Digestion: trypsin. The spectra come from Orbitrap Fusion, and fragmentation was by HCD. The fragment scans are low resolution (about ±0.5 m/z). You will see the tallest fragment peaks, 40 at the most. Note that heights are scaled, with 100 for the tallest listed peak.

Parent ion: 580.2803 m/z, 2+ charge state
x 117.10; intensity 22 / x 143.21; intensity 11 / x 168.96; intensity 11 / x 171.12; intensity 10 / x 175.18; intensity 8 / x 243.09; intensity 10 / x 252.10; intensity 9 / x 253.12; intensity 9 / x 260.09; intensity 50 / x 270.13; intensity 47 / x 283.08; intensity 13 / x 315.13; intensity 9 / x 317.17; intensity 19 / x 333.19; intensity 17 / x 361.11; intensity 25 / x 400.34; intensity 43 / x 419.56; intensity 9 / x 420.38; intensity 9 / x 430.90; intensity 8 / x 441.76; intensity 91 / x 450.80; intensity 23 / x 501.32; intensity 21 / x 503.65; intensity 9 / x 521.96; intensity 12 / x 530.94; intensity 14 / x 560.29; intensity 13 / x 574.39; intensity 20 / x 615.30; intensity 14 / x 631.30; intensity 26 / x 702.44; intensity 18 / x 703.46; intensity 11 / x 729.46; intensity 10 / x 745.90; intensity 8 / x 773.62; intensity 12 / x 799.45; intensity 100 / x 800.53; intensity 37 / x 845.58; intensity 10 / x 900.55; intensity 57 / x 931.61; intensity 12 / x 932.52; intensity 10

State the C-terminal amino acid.
That is arginine (R).

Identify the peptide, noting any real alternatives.
VC[Carbamidomethyl]TPAANEAAR
Match confidence: 99%

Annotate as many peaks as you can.
- y1, 175.18
- b2, 260.09
- y3, 317.17
- a3, 333.19
- b3, 361.11
- y8^2, 400.34
- y9-H2O^2, 441.76
- y9^2, 450.80
- y10^2, 530.94
- y5, 560.29
- y6, 631.30
- y7, 702.44
- y8, 799.45
- y8+i, 800.53
- y9, 900.55